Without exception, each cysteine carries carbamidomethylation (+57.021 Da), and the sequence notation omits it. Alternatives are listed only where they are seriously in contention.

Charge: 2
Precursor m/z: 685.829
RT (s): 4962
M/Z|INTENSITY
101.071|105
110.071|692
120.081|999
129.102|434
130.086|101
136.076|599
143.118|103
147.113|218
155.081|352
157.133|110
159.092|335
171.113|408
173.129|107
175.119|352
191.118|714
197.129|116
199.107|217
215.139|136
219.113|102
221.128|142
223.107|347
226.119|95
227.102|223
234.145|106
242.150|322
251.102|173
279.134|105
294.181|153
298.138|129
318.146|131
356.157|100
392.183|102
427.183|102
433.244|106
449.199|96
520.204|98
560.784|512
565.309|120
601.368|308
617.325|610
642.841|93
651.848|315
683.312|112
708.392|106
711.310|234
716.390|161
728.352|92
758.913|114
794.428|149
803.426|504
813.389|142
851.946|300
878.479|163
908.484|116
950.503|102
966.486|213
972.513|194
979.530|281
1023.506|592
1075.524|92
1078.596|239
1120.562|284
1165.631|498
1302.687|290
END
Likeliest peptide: YSPGYSDALLER, 0.99
Molecular formula: C61H91N15O21
Calculated mass: 1369.6514 Da
Explained intensity: 27%
Source protein: Sperm-associated antigen 6 (DPMN_058393, A0A9D4C1Y7)
Peptide ends: one end was not made by the enzyme
Identified fragments: imm(Y) (136.076), y1 (175.119), a2 (223.107), b2 (251.102), internal PGY (318.146), internal PGYSD (520.204), y10++ (560.784), y5 (601.368), y6 (716.390), y7 (803.426), y8 (966.486), y9 (1023.506), y10 (1120.562)

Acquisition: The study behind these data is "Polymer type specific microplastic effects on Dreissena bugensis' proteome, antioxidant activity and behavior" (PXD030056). The sample is from Dreissena rostriformis bugensis. The sample: material: digestive gland. Peptides were generated by digestion with trypsin. Instrument: Q Exactive HF-X.